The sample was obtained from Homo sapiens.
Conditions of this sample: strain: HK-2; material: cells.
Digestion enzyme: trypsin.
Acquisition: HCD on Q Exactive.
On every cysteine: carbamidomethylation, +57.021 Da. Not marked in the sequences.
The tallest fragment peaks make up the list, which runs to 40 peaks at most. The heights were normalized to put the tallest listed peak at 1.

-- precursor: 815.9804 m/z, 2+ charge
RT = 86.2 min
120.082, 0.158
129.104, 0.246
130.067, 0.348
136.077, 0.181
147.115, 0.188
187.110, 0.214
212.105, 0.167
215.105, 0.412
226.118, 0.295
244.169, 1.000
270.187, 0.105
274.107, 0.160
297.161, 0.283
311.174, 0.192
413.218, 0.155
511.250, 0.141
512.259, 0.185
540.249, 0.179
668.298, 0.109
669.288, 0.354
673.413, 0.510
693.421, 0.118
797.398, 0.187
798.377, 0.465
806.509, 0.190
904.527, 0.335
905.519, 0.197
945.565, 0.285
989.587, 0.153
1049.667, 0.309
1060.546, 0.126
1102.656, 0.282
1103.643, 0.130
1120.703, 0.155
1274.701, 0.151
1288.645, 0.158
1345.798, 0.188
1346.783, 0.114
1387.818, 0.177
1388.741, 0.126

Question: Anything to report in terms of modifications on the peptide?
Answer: No, none.

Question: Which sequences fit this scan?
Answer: DVAPQAPVHFLVIPK
Assignment confidence: 99%

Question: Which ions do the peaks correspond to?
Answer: 120.082 = F immonium | 129.104 = y1-H2O | 147.115 = y1 | 187.110 = a2 | 215.105 = b2 | 244.169 = y2 | 297.161 = int(APQ) | 511.250 = b5 | 673.413 = y12++ | 693.421 = int(PVHFLV) | 1049.667 = y9 | 1120.703 = y10 | 1274.701 = b12 | 1345.798 = y12

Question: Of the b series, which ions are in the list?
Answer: b2, b5 and b12.

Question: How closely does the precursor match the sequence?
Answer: We calculate m/z 815.9694, so the error is +13.5 ppm.